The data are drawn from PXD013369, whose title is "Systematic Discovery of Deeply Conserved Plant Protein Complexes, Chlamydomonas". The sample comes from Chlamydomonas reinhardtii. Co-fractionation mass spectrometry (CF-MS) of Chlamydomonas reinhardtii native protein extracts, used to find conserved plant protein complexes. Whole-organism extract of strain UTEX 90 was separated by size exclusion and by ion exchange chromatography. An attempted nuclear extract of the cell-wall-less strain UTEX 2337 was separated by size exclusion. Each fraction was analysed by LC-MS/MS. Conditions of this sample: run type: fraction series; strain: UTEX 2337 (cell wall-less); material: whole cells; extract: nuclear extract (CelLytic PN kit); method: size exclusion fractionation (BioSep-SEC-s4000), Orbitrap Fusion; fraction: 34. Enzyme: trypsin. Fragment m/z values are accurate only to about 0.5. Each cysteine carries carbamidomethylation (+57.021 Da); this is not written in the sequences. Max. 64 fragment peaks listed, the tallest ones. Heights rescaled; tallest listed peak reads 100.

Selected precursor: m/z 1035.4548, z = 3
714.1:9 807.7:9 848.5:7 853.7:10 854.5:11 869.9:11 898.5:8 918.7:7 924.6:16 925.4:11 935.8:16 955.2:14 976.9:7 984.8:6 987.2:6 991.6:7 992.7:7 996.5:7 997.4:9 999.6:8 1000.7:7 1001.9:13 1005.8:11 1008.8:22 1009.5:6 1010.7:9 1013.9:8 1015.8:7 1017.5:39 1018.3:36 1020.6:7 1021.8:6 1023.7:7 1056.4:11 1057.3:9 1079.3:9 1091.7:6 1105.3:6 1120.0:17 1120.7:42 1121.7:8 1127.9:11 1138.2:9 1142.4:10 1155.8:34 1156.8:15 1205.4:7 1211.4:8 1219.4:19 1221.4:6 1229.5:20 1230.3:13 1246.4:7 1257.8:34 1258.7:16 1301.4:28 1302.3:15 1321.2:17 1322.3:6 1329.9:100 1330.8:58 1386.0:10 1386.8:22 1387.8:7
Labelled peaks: {"869.9": "y14++", "898.5": "y15++", "955.2": "y16++", "1020.6": "y17++", "1056.4": "y18++", "1091.7": "y19++", "1120.0": "y20++", "1155.8": "y21++", "1229.5": "y22++", "1257.8": "y23++", "1301.4": "y24++", "1329.9": "y25++", "1386.0": "y26++", "924.6": "y26+++"}
Suggested sequence: GFEIGSGFAGAAMLGSEHNDEFYIDEQGR
P(correct): 0.99
Molecular formula: C135H194N36O47S
Calculated monoisotopic mass: 3103.3618 Da
Intensity explained: 33%
Bond coverage: 13 of 28
From protein: Chorismate synthase (CHLRE_03g145747v5, A0A2K3DVB7)
Protein positions: 274-302
Organism: Chlamydomonas reinhardtii
Order taken from the database: G1-E3, S16-R29